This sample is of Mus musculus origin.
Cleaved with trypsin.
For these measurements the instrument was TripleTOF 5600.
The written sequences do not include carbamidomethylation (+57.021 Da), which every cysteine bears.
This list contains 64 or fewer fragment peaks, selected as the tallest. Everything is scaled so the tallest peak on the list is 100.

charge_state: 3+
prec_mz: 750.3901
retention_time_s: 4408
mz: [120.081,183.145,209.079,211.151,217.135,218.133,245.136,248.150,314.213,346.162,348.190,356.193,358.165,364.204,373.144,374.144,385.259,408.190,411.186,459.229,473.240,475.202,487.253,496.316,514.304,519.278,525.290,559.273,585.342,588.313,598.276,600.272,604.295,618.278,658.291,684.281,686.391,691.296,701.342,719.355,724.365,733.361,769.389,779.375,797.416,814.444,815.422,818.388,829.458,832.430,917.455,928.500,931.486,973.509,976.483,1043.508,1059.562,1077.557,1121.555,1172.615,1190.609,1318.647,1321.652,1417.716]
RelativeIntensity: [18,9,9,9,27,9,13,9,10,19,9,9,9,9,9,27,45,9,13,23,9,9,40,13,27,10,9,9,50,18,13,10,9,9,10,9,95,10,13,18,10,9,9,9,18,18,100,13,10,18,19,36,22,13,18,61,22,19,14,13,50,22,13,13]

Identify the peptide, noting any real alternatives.
MLTPFELVQFDIETAEPLR
Confidence in the match: very strong, 99%

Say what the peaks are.
385.26 -> y3+, 514.30 -> y4+, 585.34 -> y5+, 686.39 -> y6+, 815.42 -> y7+, 928.50 -> y8+, 1190.61 -> y10+, 1318.65 -> y11+, 1417.72 -> y12+, 245.14 -> b2+, 719.36 -> b6+, 832.43 -> b7+, 931.49 -> b8+, 1059.56 -> b9+, 1321.65 -> b11+, 797.42 -> y7-H2O+, 1172.62 -> y10-H2O+, 701.34 -> b6-H2O+, 217.14 -> a2+, 487.25 -> PFEL internal, 120.08 -> immonium F

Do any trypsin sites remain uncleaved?
None present.

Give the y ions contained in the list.
y3, y4, y5, y6, y7, y8, y10, y11 and y12.

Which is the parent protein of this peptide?
Long-chain fatty acid transport protein 5 (Slc27a5, Q4LDG0), residues 459 to 477.

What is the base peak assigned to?
The ion observed at m/z 815.422 is y7+. It represents the last 7 residues (ETAEPLR), charge 1+.